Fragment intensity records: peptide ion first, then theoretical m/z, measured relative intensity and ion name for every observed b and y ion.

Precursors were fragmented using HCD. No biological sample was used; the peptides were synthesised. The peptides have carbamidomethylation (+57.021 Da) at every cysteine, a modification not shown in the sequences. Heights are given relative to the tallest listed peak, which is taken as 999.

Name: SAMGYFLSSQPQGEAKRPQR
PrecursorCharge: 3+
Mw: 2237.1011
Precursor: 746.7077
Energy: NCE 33
mz: [159.076, 175.119, 290.117, 347.138, 400.230, 583.823, 647.852, 691.368, 734.884, 791.426, 864.961, 946.492, 975.003, 1040.523]
intensity: [166, 339, 89, 68, 145, 333, 90, 329, 999, 707, 765, 324, 453, 173]
ion: ["b2", "y1", "b3", "b4", "y3", "y10²⁺", "y11²⁺", "y12²⁺", "y13²⁺", "y14²⁺", "y15²⁺", "y16²⁺", "y17²⁺", "y18²⁺"]

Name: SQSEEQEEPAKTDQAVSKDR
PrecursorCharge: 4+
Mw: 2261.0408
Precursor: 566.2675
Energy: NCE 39
mz: [169.096, 175.119, 216.098, 290.146, 303.130, 418.241, 439.237, 505.273, 574.307, 604.341, 609.826, 658.352, 675.378, 787.394, 803.437, 918.464, 1019.512, 1147.607, 1218.644, 1315.696]
intensity: [198, 568, 552, 56, 60, 152, 57, 700, 227, 430, 258, 999, 301, 176, 297, 241, 539, 135, 54, 177]
ion: ["y4³⁺", "y1", "b2", "y2", "b3", "y3", "y12³⁺", "y4", "y10²⁺", "y5", "y11²⁺", "y12²⁺", "y6", "y14²⁺", "y7", "y8", "y9", "y10", "y11", "y12"]

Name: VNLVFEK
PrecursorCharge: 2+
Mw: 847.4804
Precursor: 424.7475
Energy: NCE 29
mz: [147.113, 214.119, 276.155, 327.203, 423.224, 522.292, 635.376, 749.419]
intensity: [298, 647, 314, 286, 999, 513, 696, 796]
ion: ["y1", "b2", "y2", "b3", "y3", "y4", "y5", "y6"]